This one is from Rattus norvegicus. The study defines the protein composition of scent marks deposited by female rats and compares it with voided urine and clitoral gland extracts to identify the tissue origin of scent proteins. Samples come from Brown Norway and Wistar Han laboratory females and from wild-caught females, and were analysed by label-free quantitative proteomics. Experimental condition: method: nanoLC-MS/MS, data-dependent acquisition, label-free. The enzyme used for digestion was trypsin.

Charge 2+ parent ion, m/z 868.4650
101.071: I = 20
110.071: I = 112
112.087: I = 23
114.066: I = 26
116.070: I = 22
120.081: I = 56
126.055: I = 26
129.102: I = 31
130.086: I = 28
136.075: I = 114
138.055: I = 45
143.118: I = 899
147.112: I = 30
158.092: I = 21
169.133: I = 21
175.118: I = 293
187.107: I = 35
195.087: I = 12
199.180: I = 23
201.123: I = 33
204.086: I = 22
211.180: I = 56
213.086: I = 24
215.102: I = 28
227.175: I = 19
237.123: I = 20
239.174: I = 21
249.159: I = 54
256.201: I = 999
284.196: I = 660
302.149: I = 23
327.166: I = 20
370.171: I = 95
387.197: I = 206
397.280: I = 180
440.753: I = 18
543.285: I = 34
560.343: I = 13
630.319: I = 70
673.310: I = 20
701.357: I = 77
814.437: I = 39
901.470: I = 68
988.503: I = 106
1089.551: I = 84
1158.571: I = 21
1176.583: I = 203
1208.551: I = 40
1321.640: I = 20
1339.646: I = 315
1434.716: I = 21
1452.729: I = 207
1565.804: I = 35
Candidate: [Carbamidomethyl]-LLIYSTSSLASGVPDR
Certainty: fairly high, 85%
Other candidates: n/a
Calculated mass: 1734.9152 Da; Precursor error: +0.1 ppm; Backbone bonds with an ion: 13 of 15; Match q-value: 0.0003; Source protein: Ig-like domain-containing protein (ENSRNOG00000070183, A0A8I6A0D4); Protein positions: 65-80; Protein's organism: Rattus norvegicus
Annotated peaks: {"112.087": "imm. R-NH3", "136.075": "imm. Y", "143.118": "a1", "158.092": "y1-NH3", "175.118": "y1", "199.180": "LI-CO internal", "201.123": "SL internal", "213.086": "PD internal", "227.175": "LI internal", "256.201": "a2", "284.196": "b2", "370.171": "y3-NH3", "387.197": "y3", "397.280": "b3", "543.285": "y5", "560.343": "b4", "630.319": "y6", "701.357": "y7", "814.437": "y8", "901.470": "y9", "988.503": "y10", "1089.551": "y11", "1158.571": "y12-H2O", "1176.583": "y12", "1321.640": "y13-H2O", "1339.646": "y13", "1434.716": "y14-H2O", "1452.729": "y14", "1565.804": "y15"}